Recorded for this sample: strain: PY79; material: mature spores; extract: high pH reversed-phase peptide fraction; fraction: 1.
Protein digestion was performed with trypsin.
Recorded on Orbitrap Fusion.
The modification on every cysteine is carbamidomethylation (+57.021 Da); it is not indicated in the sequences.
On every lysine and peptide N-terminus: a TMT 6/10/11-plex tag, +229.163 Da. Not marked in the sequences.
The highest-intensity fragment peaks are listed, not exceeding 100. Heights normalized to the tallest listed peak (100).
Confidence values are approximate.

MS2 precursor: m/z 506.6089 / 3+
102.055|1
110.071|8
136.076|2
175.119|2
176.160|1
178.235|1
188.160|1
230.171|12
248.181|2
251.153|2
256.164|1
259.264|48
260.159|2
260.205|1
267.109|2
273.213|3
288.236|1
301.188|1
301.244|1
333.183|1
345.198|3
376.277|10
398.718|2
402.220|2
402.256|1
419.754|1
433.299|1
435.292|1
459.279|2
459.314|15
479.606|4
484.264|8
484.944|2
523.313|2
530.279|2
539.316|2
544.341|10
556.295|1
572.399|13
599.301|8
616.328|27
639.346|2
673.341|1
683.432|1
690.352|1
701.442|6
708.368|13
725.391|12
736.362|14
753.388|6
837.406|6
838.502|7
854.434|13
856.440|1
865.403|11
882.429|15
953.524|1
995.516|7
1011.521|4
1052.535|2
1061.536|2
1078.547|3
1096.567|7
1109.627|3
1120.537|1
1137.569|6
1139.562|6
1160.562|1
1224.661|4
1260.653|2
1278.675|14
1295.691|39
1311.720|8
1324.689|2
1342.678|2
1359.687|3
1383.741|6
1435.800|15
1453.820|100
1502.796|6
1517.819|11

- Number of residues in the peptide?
  Residues: 8.

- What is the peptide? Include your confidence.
    DRDHELM[Oxidation]K - 0.99

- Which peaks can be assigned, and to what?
  b_3 616.33
b_5 882.43
y_2-CH4SO 459.31
b_4-NH3 736.36
y_3-CH4SO 572.40
a_5 854.43
a_4 725.39
tag ion 230.17
b_5-NH3 865.40
p 1517.82
y_1 376.28
imm(H) 110.07
b_3-NH3 599.30
y_5-CH4SO 838.50
b_6 995.52
b_4 753.39
y_4-CH4SO 701.44
b_7-CH4SO 1078.55
y_7-CH4SO 1109.63
b_1 345.20
y_2 523.31
b_2++ 251.15
y_6-CH4SO 953.52
imm(E) 102.06

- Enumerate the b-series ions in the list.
  b1, b2, b3, b4, b5 and b6.

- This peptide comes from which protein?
  Histidine--tRNA ligase (hisS, O32039), residues 212 to 219.

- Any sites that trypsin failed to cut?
  No cut occurred after R2, so the count is 1.